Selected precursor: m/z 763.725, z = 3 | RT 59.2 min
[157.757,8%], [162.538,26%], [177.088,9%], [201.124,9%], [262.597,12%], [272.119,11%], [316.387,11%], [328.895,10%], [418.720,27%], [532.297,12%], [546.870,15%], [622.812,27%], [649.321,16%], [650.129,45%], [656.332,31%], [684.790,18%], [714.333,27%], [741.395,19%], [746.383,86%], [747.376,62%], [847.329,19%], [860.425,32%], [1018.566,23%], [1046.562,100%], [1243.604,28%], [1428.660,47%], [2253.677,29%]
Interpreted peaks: 746.383 (y(6)+) | 860.425 (y(7)+) | 1243.604 (y(11)+) | 656.332 (b(5)+) | 1046.562 (b(9)+) | 1018.566 (a(9)+)
Shortlist: {"EEIQRPPPVPASQNPPETFR": "90%"}
PTMs: none | Matched intensity: 40% | Backbone bonds with an ion: 4 of 19 | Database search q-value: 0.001 | Source protein: Src substrate cortactin-like isoform X1 (LOC113061731, A0A6P6LQY8) | Protein positions: 363-382 | Residues the ladder does not order: E1-R5, P6-V9, P10-Q13, P15-R20

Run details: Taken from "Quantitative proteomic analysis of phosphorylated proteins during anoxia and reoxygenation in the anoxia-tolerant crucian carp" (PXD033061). Taxon: Carassius carassius. Recorded for this sample: material: brain; extract: phosphopeptides (TiO2 enrichment). Digestion: trypsin. Source instrument: Q Exactive.